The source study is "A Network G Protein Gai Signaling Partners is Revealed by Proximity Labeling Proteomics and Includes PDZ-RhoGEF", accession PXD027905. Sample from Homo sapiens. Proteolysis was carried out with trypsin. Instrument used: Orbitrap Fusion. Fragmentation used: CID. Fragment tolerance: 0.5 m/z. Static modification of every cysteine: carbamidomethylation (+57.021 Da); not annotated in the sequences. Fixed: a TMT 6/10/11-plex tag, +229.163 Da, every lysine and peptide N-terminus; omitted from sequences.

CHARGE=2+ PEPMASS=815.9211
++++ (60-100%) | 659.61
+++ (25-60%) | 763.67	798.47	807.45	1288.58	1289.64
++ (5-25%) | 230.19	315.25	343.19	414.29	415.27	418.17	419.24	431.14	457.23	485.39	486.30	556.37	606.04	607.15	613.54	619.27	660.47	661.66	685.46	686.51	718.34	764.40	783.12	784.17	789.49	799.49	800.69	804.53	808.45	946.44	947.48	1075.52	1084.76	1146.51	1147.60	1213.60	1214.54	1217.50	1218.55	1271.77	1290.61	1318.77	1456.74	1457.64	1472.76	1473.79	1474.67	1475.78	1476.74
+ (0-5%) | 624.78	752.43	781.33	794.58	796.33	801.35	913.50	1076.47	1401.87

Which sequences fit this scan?
IAAAENNGNESGVR
Chance of being right: 0.99
Close rivals: none close

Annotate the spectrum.
  418.17 y4
  718.34 y7
  946.44 y9
  1075.52 y10
  1146.51 y11
  1217.50 y12
  1288.58 y13
  343.19 b1
  414.29 b2
  485.39 b3
  556.37 b4
  685.46 b5
  799.49 b6
  913.50 b7
  1213.60 b10
  1456.74 b13
  781.33 b6-18
  315.25 a1
  415.27 b2 13C
  486.30 b3 13C
  686.51 b5 13C
  947.48 y9 13C
  1076.47 y10 13C
  1147.60 y11 13C
  1214.54 b10 13C
  1218.55 y12 13C
  1289.64 y13 13C
  1457.64 b13 13C

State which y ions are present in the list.
y4, y7, y9, y10, y11, y12 and y13.

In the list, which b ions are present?
b1, b2, b3, b4, b5, b6, b7, b10 and b13.

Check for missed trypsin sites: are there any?
The peptide contains none.

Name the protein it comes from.
Interferon-induced helicase C domain-containing protein 1 (IFIH1, Q9BYX4), residues 152 to 165.